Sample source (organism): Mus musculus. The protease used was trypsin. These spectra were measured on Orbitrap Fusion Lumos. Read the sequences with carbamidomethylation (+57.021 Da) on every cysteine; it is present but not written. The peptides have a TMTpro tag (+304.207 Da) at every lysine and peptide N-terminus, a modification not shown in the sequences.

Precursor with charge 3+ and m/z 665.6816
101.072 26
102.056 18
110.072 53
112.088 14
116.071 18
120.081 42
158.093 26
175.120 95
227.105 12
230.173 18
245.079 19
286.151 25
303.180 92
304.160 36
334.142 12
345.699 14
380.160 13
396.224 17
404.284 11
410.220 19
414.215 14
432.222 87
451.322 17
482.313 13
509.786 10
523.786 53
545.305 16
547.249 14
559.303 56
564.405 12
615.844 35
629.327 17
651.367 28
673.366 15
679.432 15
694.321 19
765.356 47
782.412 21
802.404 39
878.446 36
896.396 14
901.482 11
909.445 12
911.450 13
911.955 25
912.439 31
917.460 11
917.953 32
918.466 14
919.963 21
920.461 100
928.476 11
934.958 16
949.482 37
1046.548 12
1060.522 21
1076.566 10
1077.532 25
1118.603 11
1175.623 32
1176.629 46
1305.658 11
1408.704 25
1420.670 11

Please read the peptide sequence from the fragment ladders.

For precursor m/z 665.6816 and charge 3+: neutral mass 1994.023 Da.

y ladder from the C-terminus, baseline water + proton = 19.018:
y1 175.120: +156.102 = R
y2 303.180: +128.060 = Q
y3 432.222: +129.042 = E
y4 547.249: +115.027 = D
y5 694.321: +147.072 = F
y6 765.356: +71.035 = A
y7 878.446: +113.090 = L/I
y8 949.482: +71.036 = A
y9 1077.532: +128.050 = Q
y11 1305.658: +228.126 = a gap, perhaps D + L/I, or E + V
y12 1420.670: +115.012 = D
Step from the last y ion to MH+: 574.36 = a gap, perhaps N + R, after taking off the terminal +304.21

Result: [gap 574.36]D[gap 228.126]QALAFDEQR, incomplete where a mass is shown. Mass does not tell L from I, so L stands for either.

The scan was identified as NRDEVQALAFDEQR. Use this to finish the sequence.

Gap 574.36 -> [+304.2071]-NR (574.351)
Gap 228.126 -> EV (228.111)
Peptide mass: 1994.014 Da (calculated).

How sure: 0.99
Labelled peaks:
- 175.120: y1
- 303.180: y2
- 432.222: y3
- 547.249: y4
- 694.321: y5
- 765.356: y6
- 878.446: y7
- 949.482: y8
- 1077.532: y9
- 1305.658: y11
- 1420.670: y12
- 345.699: b3 2+
- 410.220: b4 2+
- 1046.548: b6
- 523.786: b6 2+
- 559.303: b7 2+
- 615.844: b8 2+
- 651.367: b9 2+
- 782.412: b11 2+
- 158.093: y1-NH3
- 286.151: y2-NH3
- 414.215: y3-H2O
- 1060.522: y9-NH3
- 673.366: b3-NH3
- 802.404: b4-NH3
- 901.482: b5-NH3
- 245.079: internal DE
- 334.142: internal AFD
- 101.072: imm. Q
- 102.056: imm. E
- 112.088: imm. R-NH3
- 120.081: imm. F